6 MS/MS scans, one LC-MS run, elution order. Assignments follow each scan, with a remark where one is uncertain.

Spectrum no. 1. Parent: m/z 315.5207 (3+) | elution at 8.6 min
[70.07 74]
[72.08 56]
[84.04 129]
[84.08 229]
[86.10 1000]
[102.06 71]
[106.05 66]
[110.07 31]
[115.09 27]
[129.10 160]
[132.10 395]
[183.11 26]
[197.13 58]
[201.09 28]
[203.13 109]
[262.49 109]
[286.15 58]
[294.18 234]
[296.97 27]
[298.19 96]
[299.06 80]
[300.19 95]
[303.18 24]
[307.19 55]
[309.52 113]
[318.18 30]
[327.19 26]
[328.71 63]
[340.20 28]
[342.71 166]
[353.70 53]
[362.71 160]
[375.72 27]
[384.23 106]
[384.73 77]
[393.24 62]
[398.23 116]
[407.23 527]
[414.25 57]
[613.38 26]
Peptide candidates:
1. REKKAAEL, 0.85
2. something unlisted, 0.15
Marked peaks: 132.10 is y1; 286.15 is b2; 414.25 is b3; 613.38 is b5; 307.19 is b5(2+); 342.71 is b6(2+); 407.23 is b7(2+); 298.19 is b5-H2O(2+); 398.23 is b7-H2O(2+); 309.52 is p-H2O(3+); 201.09 is int. AE; 84.04 is immonium E-H2O; 84.08 is immonium K-NH3; 86.10 is immonium L/I; 102.06 is immonium E

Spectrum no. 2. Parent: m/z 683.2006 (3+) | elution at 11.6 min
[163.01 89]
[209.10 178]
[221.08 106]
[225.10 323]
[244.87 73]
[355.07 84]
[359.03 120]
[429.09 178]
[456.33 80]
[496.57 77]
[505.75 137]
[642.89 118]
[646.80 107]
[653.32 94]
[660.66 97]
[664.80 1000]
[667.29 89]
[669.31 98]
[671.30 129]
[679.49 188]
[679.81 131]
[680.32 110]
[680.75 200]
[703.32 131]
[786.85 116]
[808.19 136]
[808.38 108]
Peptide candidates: no reliable match

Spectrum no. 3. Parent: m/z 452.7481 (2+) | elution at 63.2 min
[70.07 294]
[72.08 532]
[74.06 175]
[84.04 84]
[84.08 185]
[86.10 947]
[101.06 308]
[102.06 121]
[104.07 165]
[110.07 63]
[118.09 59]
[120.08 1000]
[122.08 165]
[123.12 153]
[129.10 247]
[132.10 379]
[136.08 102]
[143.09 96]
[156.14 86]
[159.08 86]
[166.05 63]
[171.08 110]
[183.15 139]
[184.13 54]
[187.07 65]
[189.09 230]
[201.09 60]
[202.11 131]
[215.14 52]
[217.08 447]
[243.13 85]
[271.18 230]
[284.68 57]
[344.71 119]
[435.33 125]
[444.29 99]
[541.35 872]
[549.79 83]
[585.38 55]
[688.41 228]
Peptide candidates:
1. TDFPGRVL, 0.85
2. something unlisted, 0.15
Marked peaks: 132.10 is y1; 444.29 is y4; 541.35 is y5; 271.18 is y5(2+); 688.41 is y6; 344.71 is y6(2+); 217.08 is b2; 74.06 is a1; 189.09 is a2; 70.07 is immonium P; 72.08 is immonium V; 86.10 is immonium L/I; 120.08 is immonium F

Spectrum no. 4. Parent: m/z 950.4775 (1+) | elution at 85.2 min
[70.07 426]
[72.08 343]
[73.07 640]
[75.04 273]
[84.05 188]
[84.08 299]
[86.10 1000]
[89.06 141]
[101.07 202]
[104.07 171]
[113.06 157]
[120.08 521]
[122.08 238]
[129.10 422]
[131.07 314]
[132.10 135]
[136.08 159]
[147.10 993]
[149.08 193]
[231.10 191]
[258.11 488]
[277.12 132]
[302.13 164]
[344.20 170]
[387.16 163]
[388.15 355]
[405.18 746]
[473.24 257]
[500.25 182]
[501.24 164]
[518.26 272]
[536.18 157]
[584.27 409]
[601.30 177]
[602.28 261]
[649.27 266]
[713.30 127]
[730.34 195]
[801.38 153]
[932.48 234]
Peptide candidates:
1. QEFLTEAL, 0.90
Marked peaks: 132.10 is y1; 258.11 is b2; 405.18 is b3; 518.26 is b4; 500.25 is b4-H2O; 501.24 is b4-NH3; 601.30 is b5-H2O; 602.28 is b5-NH3; 730.34 is b6-H2O; 801.38 is b7-H2O; 101.07 is a1; 932.48 is p-H2O; 302.13 is int. TEA; 84.05 is immonium E-H2O; 86.10 is immonium L/I; 120.08 is immonium F

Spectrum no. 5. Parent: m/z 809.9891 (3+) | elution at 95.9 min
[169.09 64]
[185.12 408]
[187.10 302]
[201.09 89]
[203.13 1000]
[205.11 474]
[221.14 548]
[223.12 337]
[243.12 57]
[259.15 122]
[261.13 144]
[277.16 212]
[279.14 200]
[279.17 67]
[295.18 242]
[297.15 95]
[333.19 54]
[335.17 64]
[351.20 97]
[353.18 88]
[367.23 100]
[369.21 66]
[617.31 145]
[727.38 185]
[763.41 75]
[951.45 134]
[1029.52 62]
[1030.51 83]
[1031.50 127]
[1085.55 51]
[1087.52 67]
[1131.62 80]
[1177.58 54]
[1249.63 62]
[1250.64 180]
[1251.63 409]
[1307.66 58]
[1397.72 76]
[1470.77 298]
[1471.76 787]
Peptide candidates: unknown

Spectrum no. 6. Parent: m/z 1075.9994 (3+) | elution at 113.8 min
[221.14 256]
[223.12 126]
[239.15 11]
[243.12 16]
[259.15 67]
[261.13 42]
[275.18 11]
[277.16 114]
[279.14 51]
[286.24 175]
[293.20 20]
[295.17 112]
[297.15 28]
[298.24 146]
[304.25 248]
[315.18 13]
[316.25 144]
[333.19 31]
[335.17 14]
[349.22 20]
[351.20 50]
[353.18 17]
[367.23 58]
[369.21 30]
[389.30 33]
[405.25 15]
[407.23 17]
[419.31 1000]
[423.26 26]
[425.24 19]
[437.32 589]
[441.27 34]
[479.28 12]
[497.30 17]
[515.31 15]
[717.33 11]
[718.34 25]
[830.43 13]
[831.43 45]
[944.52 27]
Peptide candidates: unassigned

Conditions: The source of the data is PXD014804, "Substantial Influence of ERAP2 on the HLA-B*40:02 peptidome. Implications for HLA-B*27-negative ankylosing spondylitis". Sample: Homo sapiens. Sample details: strain: HMy2.C1R transfected with HLA-B*40:02; material: B lymphoblastoid cells; extract: HLA class I-bound peptides (W6/32 immunoaffinity, acid elution). Undigested sample; no protease applied. MS2 spectra: HCD, acquired on Q Exactive.